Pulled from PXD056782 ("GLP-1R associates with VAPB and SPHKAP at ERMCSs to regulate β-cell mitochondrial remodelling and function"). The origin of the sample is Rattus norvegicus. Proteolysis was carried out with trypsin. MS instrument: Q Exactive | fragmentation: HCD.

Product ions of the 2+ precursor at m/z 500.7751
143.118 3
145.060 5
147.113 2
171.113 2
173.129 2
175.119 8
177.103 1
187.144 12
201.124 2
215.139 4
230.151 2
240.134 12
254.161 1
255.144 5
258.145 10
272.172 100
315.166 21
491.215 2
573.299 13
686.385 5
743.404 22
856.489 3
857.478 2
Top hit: (carb)-TIGISVDPR (highly likely, 90%)
Modified residues: carbamylation on the N-terminus; Chemical formula: C42H73N13O15; Mass error: +0.7 ppm; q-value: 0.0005; Measured neutral mass: 999.536 Da; Order not shown by the fragments: S5-D7
Interpreted peaks: 143.118: internal IG-CO; 145.060: b1; 171.113: internal IG; 173.129: internal IS-CO; 175.119: y1; 201.124: internal IS; 230.151: a2; 240.134: b2-H2O; 254.161: y2-H2O; 255.144: y2-NH3; 258.145: b2; 272.172: y2; 315.166: b3; 573.299: y5; 686.385: y6; 743.404: y7; 856.489: y8